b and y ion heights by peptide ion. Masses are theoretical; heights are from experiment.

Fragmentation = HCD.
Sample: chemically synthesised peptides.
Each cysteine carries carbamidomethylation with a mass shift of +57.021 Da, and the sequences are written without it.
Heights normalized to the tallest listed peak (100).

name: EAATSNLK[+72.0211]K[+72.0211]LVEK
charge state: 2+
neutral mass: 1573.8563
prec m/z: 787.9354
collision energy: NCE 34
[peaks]
147.11[100] [y1+];
201.09[75] [b2+];
272.12[23] [b3+];
276.16[87] [y2+];
373.17[13] [b4+];
375.22[52] [y3+];
488.31[94] [y4+];
687.33[13] [b7+];
688.42[73] [y5+];
888.54[89] [y6+];
1001.62[37] [y7+];
1115.67[51] [y8+];
1202.70[53] [y9+];
1303.75[28] [y10+]
//

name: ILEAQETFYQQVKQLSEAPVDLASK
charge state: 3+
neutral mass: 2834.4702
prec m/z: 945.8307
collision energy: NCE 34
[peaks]
147.11[100] [y1+];
227.18[50] [b2+];
356.22[30] [b3+];
427.26[31] [b4+];
555.31[66] [b5+];
684.36[44] [b6+];
1095.54[44] [b9+];
1223.59[52] [b10+]
//

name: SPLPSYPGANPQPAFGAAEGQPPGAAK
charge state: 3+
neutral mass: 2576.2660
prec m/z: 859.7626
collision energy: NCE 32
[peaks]
145.10[9] [y3++];
147.11[11] [y1+];
185.09[14] [b2+];
218.15[6] [y2+];
222.13[1] [y5++];
289.19[2] [y3+];
298.18[13] [b3+];
346.21[5] [y4+];
395.23[2] [b4+];
443.26[6] [y5+];
463.24[3] [y10++];
527.27[3] [y12++];
540.31[100] [y6+];
600.80[1] [y13++];
645.32[16] [b6+];
684.85[5] [y15++];
725.39[11] [y8+];
742.38[1] [b7+];
799.40[1] [b8+];
854.43[10] [y18++];
854.44[10] [y9+];
870.44[10] [b9+];
918.46[1] [y20++];
925.47[6] [y10+];
966.98[1] [y21++];
984.48[22] [b10+];
996.51[5] [y11+];
1053.53[13] [y12+];
1200.60[7] [y13+];
1209.59[19] [b12+];
1245.62[1] [y26++];
1271.64[3] [y14+];
1306.64[1] [b13+];
1368.69[14] [y15+];
1377.68[3] [b14+]
//

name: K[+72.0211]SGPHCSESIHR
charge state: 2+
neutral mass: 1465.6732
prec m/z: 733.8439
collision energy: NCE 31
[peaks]
175.12[100] [y1+];
288.16[15] [b2+];
312.18[44] [y2+];
345.18[21] [b3+];
425.26[10] [y3+];
512.29[37] [y4+];
521.72[2] [b9++];
561.76[1] [y9++];
579.29[37] [b5+];
590.27[46] [y10++];
641.34[11] [y5+];
646.79[1] [b11++];
728.37[45] [y6+];
955.39[3] [b8+];
1179.53[9] [y10+];
1266.56[2] [y11+]
//

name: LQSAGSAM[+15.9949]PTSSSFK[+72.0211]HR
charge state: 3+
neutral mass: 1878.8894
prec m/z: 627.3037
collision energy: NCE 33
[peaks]
175.12[18] [y1+];
242.15[31] [b2+];
312.18[9] [y2+];
329.18[5] [b3+];
460.73[2] [y7++];
512.29[6] [y3+];
559.78[22] [y9++];
633.30[6] [y10++];
659.36[5] [y4+];
668.82[2] [y11++];
740.85[4] [y13++];
746.39[7] [y5+];
819.88[9] [y15++];
833.43[13] [y6+];
920.46[27] [y7+];
1021.51[8] [y8+];
1118.56[100] [y9+];
1265.59[6] [y10+];
1336.63[3] [y11+]
//

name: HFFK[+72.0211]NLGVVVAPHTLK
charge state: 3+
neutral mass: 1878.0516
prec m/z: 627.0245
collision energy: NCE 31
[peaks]
147.11[100] [y1+];
249.66[7] [y4++];
260.20[30] [y2+];
285.13[24] [b2+];
298.18[21] [y5++];
316.66[14] [b4++];
333.70[15] [y6++];
361.24[15] [y3+];
383.23[5] [y7++];
430.23[14] [b6++];
432.20[6] [b3+];
458.74[21] [b7++];
498.30[10] [y4+];
510.81[1] [y10++];
557.81[4] [b9++];
595.36[57] [y5+];
607.34[1] [b10++];
624.38[2] [y12++];
632.32[18] [b4+];
666.39[69] [y6+];
765.46[57] [y7+];
864.53[9] [y8+];
916.47[71] [b7+];
963.60[12] [y9+];
1015.54[21] [b8+];
1020.62[7] [y10+];
1114.60[9] [b9+]
//

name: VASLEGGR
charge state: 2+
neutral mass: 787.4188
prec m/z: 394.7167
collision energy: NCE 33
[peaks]
171.11[6] [b2+];
175.12[100] [y1+];
232.14[2] [y2+];
258.14[6] [b3+];
289.16[19] [y3+];
371.23[3] [b4+];
418.20[14] [y4+];
531.29[5] [y5+];
689.36[3] [y7+]
//

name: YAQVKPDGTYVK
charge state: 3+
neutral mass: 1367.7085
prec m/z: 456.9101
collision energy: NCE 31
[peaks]
147.11[67] [y1+];
235.11[34] [b2+];
246.18[13] [y2+];
344.19[10] [b6++];
363.17[11] [b3+];
390.20[9] [y7++];
409.24[12] [y3+];
454.25[18] [y8++];
462.23[2] [b4+];
503.78[10] [y9++];
510.29[1] [y4+];
562.27[2] [b10++];
567.31[18] [y5+];
567.81[9] [y10++];
590.33[1] [b5+];
603.33[54] [y11++];
682.34[4] [y6+];
779.39[100] [y7+];
907.49[14] [y8+];
960.48[1] [b9+];
1006.56[5] [y9+];
1123.54[4] [b10+]
//

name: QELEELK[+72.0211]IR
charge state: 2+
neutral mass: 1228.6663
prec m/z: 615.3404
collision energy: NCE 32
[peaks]
175.12[100] [y1+];
258.11[29] [b2+];
288.20[26] [y2+];
301.21[6] [y4++];
430.25[1] [y6++];
486.79[1] [y7++];
488.32[21] [y3+];
500.24[3] [b4+];
528.28[8] [b8++];
601.40[35] [y4+];
730.45[36] [y5+];
859.49[42] [y6+];
942.48[5] [b7+];
972.57[40] [y7+];
1101.61[3] [y8+]
//

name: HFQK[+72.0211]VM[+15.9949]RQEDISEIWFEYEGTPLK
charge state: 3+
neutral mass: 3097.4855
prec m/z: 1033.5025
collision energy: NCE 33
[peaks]
147.11[15] [y1+];
260.20[4] [y2+];
357.25[43] [y3+];
458.30[7] [y4+];
515.32[14] [y5+];
644.36[11] [y6+];
807.42[19] [y7+];
936.47[19] [y8+];
1083.54[50] [y9+];
1269.61[100] [y10+];
1382.70[24] [y11+];
1511.74[9] [y12+];
1598.77[18] [y13+]
//

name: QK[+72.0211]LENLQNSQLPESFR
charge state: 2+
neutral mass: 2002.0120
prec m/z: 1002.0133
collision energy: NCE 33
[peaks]
175.12[30] [y1+];
322.19[6] [y2+];
329.18[32] [b2+];
409.22[14] [y3+];
442.27[10] [b3+];
635.31[100] [y5+];
748.40[24] [y6+];
798.44[4] [b6+];
876.46[8] [y7+];
963.49[24] [y8+];
1077.53[34] [y9+];
1205.59[43] [y10+];
1318.68[18] [y11+];
1432.72[19] [y12+];
1561.76[20] [y13+];
1674.84[28] [y14+]
//